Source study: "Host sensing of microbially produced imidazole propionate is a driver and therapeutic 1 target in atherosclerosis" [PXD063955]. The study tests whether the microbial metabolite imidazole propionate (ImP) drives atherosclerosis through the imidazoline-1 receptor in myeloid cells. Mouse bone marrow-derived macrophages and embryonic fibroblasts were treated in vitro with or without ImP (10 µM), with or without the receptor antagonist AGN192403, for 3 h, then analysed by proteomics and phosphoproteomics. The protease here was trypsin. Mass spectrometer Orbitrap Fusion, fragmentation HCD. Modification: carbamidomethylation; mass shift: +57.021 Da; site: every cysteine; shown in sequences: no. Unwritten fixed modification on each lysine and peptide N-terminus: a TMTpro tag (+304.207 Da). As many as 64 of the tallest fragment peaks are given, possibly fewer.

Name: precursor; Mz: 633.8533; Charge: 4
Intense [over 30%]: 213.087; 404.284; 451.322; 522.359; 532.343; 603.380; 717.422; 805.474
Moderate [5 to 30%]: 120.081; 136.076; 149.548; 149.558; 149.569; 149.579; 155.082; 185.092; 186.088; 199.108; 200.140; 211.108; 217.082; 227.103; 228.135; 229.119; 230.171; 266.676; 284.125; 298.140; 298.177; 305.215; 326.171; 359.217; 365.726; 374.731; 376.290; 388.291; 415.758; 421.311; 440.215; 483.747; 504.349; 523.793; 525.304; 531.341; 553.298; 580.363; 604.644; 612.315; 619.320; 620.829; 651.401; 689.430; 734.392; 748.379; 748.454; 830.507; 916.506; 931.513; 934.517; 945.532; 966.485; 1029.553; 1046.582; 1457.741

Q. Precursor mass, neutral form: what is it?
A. Take the m/z, subtract 1.00728, multiply what remains by 4, and you get 2531.384 Da.

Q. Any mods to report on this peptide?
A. Modifications to report: none.

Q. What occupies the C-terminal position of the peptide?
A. Lysine (K)

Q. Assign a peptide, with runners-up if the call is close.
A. VQANLDTPDINIEGPEAK (confidence 99%)

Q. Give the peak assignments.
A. y1 (451.322), y2 (522.359), b2 (532.343), b1 (404.284), b4 (717.422), int PD (213.087), b3 (603.380), y5 (805.474), y3 (651.401), b6 (945.532), y4 (748.454), int PDIN (440.215), b7 (1046.582), int PE (227.103), y6 (934.517), y4++ (374.731), int GP (155.082), b5 (830.507), int NL (228.135), whole tag (305.215), a1 (376.290), int PDI (326.171), y6-H2O (916.506), int EGP (284.125), int AN (186.088), int TP (199.108), int DT (217.082), a4 (689.430), int PD-CO (185.092), int PEA (298.140), int PDINI (553.298), int LD (229.119), int NL-CO (200.140), y4-H2O++ (365.726), a2 (504.349), b7-NH3 (1029.553)

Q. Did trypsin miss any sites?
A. Zero missed sites.

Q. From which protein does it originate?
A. AHNAK nucleoprotein (Ahnak, E9Q616), residues 4944 to 4961.

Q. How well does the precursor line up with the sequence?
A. +4.4 ppm, based on a calculated m/z of 633.8505.